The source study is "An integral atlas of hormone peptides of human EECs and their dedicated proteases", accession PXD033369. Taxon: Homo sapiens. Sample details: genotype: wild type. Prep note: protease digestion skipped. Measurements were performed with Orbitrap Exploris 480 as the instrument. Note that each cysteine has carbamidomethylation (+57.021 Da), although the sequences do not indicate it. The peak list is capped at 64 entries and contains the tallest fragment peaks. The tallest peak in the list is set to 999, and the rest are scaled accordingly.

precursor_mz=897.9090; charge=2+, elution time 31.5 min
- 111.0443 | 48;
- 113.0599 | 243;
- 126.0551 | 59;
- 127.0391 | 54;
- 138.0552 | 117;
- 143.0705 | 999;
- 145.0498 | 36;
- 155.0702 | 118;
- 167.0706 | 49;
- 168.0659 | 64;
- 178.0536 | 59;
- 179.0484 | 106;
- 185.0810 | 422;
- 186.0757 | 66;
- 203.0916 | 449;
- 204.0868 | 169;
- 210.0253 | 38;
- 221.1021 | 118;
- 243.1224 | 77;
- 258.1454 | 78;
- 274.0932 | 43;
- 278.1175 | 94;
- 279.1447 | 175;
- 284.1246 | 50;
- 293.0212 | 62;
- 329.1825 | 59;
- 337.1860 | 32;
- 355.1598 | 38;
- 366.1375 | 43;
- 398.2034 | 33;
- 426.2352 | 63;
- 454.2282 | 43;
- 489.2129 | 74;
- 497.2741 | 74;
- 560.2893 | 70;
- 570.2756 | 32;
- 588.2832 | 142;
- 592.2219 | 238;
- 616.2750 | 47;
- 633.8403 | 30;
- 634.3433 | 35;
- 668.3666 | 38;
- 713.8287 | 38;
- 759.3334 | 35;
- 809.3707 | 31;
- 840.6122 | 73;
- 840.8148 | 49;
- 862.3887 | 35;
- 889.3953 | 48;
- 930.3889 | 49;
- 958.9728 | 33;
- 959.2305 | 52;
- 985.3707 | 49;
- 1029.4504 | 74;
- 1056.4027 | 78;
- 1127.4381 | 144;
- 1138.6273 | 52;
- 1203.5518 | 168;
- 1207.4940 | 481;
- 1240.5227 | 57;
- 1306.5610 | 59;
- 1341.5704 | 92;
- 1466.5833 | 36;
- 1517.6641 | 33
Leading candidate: APGEVTIAACQTCRCT (90%)
Modified residues: only the fixed ones
Elemental formula: C70H119N23O26S3
Error: +9.8 ppm
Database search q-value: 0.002
From protein: Mucin-6 (MUC6, Q6W4X9)
Residues: 367-382
Measured neutral mass: 1793.803 Da
Residues the ladder does not order: P2-E4, C10-T16
Fragment assignments:
- 111.0443 | 48 ?;
- 113.0599 | 243 ?;
- 126.0551 | 59 ?;
- 127.0391 | 54 ?;
- 138.0552 | 117 ?;
- 143.0705 | 999 ?;
- 145.0498 | 36 ?;
- 155.0702 | 118 ?;
- 167.0706 | 49 ?;
- 168.0659 | 64 ?;
- 178.0536 | 59 ?;
- 179.0484 | 106 ?;
- 185.0810 | 422 ?;
- 186.0757 | 66 ?;
- 203.0916 | 449 ?;
- 204.0868 | 169 ?;
- 210.0253 | 38 ?;
- 221.1021 | 118 ?;
- 243.1224 | 77 ?;
- 258.1454 | 78 ?;
- 274.0932 | 43 ?;
- 278.1175 | 94 ?;
- 279.1447 | 175 ?;
- 284.1246 | 50 ?;
- 293.0212 | 62 ?;
- 329.1825 | 59 ?;
- 337.1860 | 32 ?;
- 355.1598 | 38 b4;
- 366.1375 | 43 ?;
- 398.2034 | 33 ?;
- 426.2352 | 63 a5;
- 454.2282 | 43 b5;
- 489.2129 | 74 ?;
- 497.2741 | 74 ?;
- 560.2893 | 70 ?;
- 570.2756 | 32 ?;
- 588.2832 | 142 ?;
- 592.2219 | 238 ?;
- 616.2750 | 47 ?;
- 633.8403 | 30 ?;
- 634.3433 | 35 ?;
- 668.3666 | 38 b7;
- 713.8287 | 38 ?;
- 759.3334 | 35 ?;
- 809.3707 | 31 ?;
- 840.6122 | 73 ?;
- 840.8148 | 49 ?;
- 862.3887 | 35 y15^2;
- 889.3953 | 48 parent-NH3^2;
- 930.3889 | 49 ?;
- 958.9728 | 33 ?;
- 959.2305 | 52 ?;
- 985.3707 | 49 y7;
- 1029.4504 | 74 ?;
- 1056.4027 | 78 y8;
- 1127.4381 | 144 y9;
- 1138.6273 | 52 ?;
- 1203.5518 | 168 ?;
- 1207.4940 | 481 ?;
- 1240.5227 | 57 y10;
- 1306.5610 | 59 ?;
- 1341.5704 | 92 y11;
- 1466.5833 | 36 ?;
- 1517.6641 | 33 ?